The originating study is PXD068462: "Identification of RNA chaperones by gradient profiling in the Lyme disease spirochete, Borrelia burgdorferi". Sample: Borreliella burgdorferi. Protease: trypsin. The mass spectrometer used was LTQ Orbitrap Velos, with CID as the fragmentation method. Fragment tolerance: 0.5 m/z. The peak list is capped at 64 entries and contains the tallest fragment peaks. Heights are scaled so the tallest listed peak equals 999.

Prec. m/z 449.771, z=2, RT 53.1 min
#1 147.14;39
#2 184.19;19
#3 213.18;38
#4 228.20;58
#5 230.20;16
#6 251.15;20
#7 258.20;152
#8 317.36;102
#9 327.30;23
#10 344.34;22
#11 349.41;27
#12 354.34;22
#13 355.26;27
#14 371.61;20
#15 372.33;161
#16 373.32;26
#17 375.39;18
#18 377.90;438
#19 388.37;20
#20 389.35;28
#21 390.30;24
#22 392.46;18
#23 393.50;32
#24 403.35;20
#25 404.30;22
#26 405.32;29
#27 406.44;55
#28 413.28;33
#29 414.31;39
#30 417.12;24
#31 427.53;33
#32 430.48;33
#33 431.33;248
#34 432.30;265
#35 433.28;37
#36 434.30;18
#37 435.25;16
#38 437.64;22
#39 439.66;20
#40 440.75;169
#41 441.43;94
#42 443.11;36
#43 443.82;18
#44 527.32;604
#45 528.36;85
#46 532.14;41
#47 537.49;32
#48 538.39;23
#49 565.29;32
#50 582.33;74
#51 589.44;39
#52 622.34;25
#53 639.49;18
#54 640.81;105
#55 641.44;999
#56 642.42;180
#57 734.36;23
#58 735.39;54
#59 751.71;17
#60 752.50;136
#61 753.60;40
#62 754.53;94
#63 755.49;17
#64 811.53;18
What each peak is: 147.14 = y1, 317.36 = y3, 430.48 = y4, 527.32 = y5, 641.44 = y6, 754.53 = y7, 377.90 = y7++, 258.20 = b3, 372.33 = b4, 582.33 = b6, 752.50 = b8, 413.28 = y4-NH3, 355.26 = b4-NH3, 565.29 = b6-NH3, 622.34 = b7-NH3, 735.39 = b8-NH3, 230.20 = a3, 440.75 = parent-H2O++, 373.32 = b4 iso1, 528.36 = y5 iso1, 642.42 = y6 iso1, 753.60 = b8 iso1, 755.49 = y7 iso1
Assignment: SGINPIGIK [near certain]
Modifications: none
Molecular formula: C40H71N11O12
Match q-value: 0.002
From protein: Chaperonin GroEL (groEL, P0C923)
Protein positions: 108-116
Protein's organism: Borreliella burgdorferi
Observed mass: 897.527 Da
Order taken from the database: S1-G2, G7-I8